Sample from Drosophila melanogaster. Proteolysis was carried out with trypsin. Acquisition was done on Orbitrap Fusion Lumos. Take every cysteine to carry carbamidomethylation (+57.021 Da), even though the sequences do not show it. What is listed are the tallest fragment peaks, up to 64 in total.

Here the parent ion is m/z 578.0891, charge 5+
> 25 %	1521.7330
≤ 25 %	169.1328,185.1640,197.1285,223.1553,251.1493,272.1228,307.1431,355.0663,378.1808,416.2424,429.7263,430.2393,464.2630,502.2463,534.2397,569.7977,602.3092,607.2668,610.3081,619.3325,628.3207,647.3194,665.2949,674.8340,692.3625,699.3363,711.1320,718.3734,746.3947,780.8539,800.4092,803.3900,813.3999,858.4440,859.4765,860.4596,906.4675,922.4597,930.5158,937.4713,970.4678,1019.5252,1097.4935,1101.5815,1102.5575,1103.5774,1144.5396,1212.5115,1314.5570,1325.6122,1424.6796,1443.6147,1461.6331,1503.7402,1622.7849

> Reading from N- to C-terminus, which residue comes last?
Lysine, symbol K.

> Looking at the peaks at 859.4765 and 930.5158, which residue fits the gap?
The two peaks differ by 71.0393; this matches alanine (A), residue mass 71.0371.

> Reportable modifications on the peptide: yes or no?
Modifications to report: none.

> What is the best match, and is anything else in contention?
VLNHPGQIANGYTPVLDCHTAHIACK
Assignment confidence: 0.99

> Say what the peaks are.
- internal PV-CO, 169.1328
- a2, 185.1640
- internal PV, 197.1285
- internal HI-CO, 223.1553
- internal HI, 251.1493
- y2, 307.1431
- y3, 378.1808
- b8++, 430.2393
- b4, 464.2630
- y5, 628.3207
- b13-NH3++, 674.8340
- b7, 746.3947
- y7, 800.4092
- y14-NH3++, 803.3900
- b8, 859.4765
- b9, 930.5158
- y8, 937.4713
- y9, 1097.4935
- b11, 1101.5815
- y10, 1212.5115
- y11, 1325.6122
- y12, 1424.6796
- y13, 1521.7330
- y14, 1622.7849

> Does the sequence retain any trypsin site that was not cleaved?
Zero missed sites.

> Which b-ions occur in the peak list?
b4, b7, b8, b9 and b11.

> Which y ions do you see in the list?
y2, y3, y5, y7, y8, y9, y10, y11, y12, y13 and y14.